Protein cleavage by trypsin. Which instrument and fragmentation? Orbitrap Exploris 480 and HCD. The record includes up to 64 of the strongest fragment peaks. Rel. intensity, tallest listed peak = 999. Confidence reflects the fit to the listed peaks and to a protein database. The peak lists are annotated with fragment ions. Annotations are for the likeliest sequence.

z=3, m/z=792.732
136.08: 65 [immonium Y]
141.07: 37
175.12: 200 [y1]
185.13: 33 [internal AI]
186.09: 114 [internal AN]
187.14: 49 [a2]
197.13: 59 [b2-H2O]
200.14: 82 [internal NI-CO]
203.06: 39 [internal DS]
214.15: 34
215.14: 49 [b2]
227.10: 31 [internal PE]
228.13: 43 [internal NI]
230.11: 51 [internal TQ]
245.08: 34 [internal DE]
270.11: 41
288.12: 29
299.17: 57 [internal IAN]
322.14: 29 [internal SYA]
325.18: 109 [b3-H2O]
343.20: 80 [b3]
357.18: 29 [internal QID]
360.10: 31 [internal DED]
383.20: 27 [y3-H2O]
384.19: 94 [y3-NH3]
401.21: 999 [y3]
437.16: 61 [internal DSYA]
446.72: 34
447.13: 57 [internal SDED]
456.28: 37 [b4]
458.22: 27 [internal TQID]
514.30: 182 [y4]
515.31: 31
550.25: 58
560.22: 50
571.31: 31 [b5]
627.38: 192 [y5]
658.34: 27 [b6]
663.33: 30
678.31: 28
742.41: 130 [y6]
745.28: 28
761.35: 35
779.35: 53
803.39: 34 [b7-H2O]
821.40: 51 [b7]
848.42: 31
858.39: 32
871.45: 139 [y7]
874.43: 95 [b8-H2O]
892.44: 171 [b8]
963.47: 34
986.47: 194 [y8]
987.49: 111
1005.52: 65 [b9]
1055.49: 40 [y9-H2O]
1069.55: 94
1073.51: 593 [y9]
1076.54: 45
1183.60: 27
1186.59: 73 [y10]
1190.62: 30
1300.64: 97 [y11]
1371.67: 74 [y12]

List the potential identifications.
LTQIDSYAIANISDEDLIPER (very high, 99%)

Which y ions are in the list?
y1, y3, y4, y5, y6, y7, y8, y9, y10, y11 and y12.

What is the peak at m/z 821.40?
Ion: b7. m/z: 821.40. Corresponds to the first 7 residues (LTQIDSY), charge 1+.

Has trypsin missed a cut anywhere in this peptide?
Missed cleavages: none.

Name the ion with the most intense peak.
Peak m/z 401.21 -> y3: the last 3 residues (PER), charge 1+.